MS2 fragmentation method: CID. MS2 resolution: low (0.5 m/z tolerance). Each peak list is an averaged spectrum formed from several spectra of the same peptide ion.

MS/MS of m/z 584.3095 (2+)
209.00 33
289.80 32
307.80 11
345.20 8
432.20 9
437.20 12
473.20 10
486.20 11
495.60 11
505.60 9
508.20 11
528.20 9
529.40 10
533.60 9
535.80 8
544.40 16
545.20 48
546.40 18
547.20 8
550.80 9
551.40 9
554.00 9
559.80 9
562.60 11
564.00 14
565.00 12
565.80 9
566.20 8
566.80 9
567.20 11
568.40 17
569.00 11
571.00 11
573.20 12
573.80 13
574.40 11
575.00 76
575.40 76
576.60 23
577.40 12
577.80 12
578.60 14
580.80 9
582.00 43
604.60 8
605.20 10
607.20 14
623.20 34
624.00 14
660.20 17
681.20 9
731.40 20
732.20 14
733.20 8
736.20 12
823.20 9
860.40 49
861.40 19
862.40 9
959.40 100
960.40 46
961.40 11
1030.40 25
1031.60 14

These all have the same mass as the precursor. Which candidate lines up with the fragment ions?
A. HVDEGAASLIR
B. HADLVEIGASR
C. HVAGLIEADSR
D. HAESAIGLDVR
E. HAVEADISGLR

Choice E, HAVEADISGLR. Count of matched b and y ions: 2 for A, 6 for B, 5 for C, 4 for D and 15 for E.

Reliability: 99%
Fragment matches: 345.20 -> y3, 432.20 -> y4, 545.20 -> y5, 660.20 -> y6, 731.40 -> y7, 860.40 -> y8, 959.40 -> y9, 1030.40 -> y10, 209.00 -> b2, 437.20 -> b4, 508.20 -> b5, 623.20 -> b6, 736.20 -> b7, 823.20 -> b8, 528.20 -> y5-NH3, 605.20 -> b6-H2O, 575.40 -> precursor-H2O^2, 861.40 -> y8 isotope, 960.40 -> y9 isotope, 1031.60 -> y10 isotope